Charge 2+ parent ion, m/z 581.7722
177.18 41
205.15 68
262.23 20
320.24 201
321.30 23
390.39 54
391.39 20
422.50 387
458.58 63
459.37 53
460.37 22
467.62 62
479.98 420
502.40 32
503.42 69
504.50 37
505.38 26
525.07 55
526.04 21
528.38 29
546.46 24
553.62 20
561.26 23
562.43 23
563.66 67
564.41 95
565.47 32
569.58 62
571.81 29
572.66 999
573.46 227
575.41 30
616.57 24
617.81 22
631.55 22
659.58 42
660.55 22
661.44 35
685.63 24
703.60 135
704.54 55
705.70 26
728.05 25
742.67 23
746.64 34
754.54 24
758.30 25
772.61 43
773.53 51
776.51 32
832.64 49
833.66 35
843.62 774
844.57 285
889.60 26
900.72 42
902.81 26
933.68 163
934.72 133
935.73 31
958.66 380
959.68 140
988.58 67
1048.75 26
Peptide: GFDPDEDLVR (confident, 99%)
Mods: none
Formula: C50H75N13O19
Monoisotopic mass: 1161.5302 Da
Error: -0.3 ppm
Bonds covered: 8 of 9
Fragment assignments:
mz,ion
177.18,a2
205.15,b2
320.24,b3
422.50,y7++
479.98,y8++
502.40,y4
572.66,p-H2O++
631.55,y5
661.44,b6
746.64,y6
758.30,b7-H2O
776.51,b7
843.62,y7
844.57,y7 isotope
889.60,b8
958.66,y8
959.68,y8 isotope
988.58,b9

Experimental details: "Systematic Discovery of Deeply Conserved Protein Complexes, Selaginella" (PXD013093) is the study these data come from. Source organism: Selaginella moellendorffii. Recorded for this sample: run type: fraction series; material: green tissue; extract: native protein extract, size exclusion chromatography; fraction: SEC fraction 23. Proteolysis: trypsin. The measurements were made on Orbitrap Fusion Lumos. Fragments were measured at unit resolution, so match them within 0.5 m/z.